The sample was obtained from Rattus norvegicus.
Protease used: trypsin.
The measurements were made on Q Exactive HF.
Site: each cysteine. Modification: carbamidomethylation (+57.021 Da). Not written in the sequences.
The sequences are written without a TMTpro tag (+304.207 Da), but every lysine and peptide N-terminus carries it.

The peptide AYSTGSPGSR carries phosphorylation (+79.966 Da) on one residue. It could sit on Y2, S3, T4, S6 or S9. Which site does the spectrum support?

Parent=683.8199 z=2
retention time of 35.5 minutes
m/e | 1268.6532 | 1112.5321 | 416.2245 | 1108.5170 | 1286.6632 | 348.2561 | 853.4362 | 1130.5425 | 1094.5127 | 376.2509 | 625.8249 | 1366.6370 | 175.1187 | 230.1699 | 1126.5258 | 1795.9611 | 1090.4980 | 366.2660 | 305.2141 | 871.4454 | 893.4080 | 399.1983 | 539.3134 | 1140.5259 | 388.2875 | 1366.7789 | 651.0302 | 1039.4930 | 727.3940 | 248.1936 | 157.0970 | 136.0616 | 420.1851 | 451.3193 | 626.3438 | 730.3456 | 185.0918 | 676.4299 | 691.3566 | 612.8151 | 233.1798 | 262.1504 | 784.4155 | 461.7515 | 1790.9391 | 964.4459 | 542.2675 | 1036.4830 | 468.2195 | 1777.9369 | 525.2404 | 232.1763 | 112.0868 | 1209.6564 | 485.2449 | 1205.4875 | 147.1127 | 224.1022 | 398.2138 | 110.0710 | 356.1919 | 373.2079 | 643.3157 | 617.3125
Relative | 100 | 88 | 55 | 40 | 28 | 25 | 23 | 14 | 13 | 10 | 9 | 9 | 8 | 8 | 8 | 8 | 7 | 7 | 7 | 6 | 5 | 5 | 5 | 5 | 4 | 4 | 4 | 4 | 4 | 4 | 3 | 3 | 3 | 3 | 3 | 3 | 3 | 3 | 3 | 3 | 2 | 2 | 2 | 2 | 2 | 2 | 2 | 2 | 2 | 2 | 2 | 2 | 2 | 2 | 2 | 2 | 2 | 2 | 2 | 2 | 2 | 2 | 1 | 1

The modification is located at S6, i.e. AYSTGS(+79.97)PGSR. Putting the modification on S6 matches b4 at 727.3940 and b5 at 784.4155; putting it on T4 does not. Compatible with b3 at 626.3438, b4 at 727.3940 and b5 at 784.4155: S6. Not compatible: S3. Take y2 at 262.1504 and y4 at 416.2245: this evidence fits S6 and not S9.

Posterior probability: 0.99
Explained peaks: R-NH3 immonium = 112.0868; y1 = 175.1187; y2 = 262.1504; cleaved tag = 305.2141; a1 = 348.2561; b1 = 376.2509; y4-H2O = 398.2138; y4-NH3 = 399.1983; y4 = 416.2245; y5-H3PO4 = 485.2449; b2 = 539.3134; y6-H3PO4 = 542.2675; b3 = 626.3438; y7-H3PO4 = 643.3157; b4 = 727.3940; y8-H3PO4 = 730.3456; b5 = 784.4155; b6-H3PO4 = 853.4362; y9-H3PO4 = 893.4080; precursor = 1366.6370